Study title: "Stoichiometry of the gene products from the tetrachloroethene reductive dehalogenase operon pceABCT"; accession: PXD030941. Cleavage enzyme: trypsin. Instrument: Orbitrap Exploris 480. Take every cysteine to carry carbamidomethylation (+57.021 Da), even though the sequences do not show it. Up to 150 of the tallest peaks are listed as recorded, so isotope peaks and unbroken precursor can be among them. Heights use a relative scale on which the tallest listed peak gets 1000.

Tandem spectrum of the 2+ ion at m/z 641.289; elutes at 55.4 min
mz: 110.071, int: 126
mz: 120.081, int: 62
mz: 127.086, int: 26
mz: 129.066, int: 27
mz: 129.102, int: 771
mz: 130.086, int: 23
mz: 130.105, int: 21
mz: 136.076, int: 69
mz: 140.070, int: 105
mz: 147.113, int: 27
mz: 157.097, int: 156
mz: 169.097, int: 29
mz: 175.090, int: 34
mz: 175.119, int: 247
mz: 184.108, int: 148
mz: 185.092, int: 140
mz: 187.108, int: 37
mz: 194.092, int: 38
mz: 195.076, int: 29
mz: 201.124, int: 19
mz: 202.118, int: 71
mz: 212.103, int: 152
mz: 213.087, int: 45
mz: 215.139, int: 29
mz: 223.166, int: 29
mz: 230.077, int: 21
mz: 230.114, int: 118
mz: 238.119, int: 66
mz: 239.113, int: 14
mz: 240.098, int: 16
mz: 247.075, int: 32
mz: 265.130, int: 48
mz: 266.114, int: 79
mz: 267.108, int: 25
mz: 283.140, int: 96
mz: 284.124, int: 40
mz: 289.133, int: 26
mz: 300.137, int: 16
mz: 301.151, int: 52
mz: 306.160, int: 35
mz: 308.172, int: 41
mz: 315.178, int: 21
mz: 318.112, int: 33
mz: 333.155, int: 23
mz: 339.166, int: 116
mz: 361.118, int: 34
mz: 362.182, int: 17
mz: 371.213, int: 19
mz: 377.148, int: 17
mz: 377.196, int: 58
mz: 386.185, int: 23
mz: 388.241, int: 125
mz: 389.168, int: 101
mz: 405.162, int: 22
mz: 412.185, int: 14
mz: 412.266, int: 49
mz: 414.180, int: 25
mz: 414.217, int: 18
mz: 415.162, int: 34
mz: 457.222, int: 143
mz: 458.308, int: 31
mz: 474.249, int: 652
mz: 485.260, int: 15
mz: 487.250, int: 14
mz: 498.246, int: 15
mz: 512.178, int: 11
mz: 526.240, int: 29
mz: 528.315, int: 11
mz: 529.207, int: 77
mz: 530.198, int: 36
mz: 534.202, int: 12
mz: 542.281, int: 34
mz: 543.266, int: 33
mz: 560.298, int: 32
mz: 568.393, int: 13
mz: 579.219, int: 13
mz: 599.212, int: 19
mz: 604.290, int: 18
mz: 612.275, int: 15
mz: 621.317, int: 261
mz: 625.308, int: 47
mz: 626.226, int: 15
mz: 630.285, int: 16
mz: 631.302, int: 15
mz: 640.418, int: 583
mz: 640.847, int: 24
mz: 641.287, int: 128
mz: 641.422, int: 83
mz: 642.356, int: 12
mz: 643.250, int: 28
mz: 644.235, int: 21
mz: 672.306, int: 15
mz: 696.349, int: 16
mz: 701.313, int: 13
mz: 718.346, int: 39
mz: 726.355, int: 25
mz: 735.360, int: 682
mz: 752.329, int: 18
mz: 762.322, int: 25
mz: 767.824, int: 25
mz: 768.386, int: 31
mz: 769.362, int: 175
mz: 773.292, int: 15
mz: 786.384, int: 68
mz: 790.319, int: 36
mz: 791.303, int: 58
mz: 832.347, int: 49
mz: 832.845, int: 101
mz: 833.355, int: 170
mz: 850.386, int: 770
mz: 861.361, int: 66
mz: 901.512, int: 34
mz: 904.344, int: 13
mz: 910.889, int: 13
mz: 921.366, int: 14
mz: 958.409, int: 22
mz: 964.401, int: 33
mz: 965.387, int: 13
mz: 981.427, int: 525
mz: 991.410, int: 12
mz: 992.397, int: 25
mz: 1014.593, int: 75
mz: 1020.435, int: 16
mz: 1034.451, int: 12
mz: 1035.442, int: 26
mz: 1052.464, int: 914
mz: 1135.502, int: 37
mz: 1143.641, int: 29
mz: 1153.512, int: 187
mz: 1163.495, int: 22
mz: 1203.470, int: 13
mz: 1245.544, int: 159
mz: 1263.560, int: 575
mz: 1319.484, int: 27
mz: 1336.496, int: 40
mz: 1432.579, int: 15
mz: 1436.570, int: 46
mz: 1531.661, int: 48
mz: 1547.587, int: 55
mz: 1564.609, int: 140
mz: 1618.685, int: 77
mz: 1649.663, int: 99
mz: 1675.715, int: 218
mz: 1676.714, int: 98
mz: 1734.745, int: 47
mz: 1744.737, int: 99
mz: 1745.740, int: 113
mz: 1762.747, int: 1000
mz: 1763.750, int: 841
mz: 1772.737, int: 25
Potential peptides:
1) QTAMDNFPAMR | 99%
PTMs: none
Formula: C53H84N16O17S2
Matched intensity: 42%
Cleavages seen: 10 of 10
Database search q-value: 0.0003
Order not shown by the fragments: none
Assignments: [(120.081, "immonium F"), (169.097, "internal PA"), (175.119, "y1"), (202.118, "a2"), (212.103, "b2-H2O"), (213.087, "b2-NH3"), (230.077, "internal DN"), (230.114, "b2"), (247.075, "internal MD"), (283.140, "b3-H2O"), (284.124, "b3-NH3"), (289.133, "y2-NH3"), (300.137, "internal PAM"), (301.151, "b3"), (306.160, "y2"), (318.112, "internal AMD"), (361.118, "internal MDN"), (377.148, "internal DNF"), (377.196, "y3"), (414.180, "b4-H2O"), (415.162, "b4-NH3"), (457.222, "y4-NH3"), (474.249, "y4"), (529.207, "b5-H2O"), (604.290, "y5-NH3"), (621.317, "y5"), (641.287, "p++"), (643.250, "b6-H2O"), (644.235, "b6-NH3"), (735.360, "y6"), (790.319, "b7-H2O"), (791.303, "b7-NH3"), (833.355, "y7-NH3"), (850.386, "y7"), (958.409, "b9-H2O"), (964.401, "y8-NH3"), (981.427, "y8"), (1034.451, "y9-H2O"), (1035.442, "y9-NH3"), (1052.464, "y9"), (1135.502, "y10-H2O"), (1153.512, "y10")]